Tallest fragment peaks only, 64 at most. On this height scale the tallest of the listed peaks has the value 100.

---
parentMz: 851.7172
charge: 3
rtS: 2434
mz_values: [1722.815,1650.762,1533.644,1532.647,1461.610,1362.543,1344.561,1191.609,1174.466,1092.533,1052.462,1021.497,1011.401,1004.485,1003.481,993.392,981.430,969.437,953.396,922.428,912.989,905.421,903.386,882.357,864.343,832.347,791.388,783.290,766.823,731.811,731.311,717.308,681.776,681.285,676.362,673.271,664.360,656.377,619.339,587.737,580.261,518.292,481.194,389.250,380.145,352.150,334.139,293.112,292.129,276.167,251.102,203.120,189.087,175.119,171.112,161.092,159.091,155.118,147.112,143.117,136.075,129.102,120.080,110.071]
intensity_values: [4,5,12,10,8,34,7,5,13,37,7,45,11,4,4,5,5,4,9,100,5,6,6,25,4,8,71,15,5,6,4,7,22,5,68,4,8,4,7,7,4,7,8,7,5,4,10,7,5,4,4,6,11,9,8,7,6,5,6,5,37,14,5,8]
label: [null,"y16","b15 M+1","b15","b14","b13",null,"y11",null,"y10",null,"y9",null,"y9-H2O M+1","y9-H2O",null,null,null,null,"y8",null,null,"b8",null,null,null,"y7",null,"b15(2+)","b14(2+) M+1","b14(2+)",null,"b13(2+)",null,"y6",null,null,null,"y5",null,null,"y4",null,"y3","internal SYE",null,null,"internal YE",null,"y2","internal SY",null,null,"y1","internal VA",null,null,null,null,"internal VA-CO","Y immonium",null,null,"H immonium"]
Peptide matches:
#1 ASYEVN(deam)HTGTDADVAVMDGTELTR (high)
Matched intensity: 69% | Precursor neutral mass: 2552.130 Da | Order taken from the database: A1-T8, G9-D13

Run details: The sample originates from Prevotella intermedia ATCC 25611 = DSM 20706. The sample: strain: ATCC 25611. The proteins had been digested by trypsin. Recorded on Orbitrap Fusion Lumos.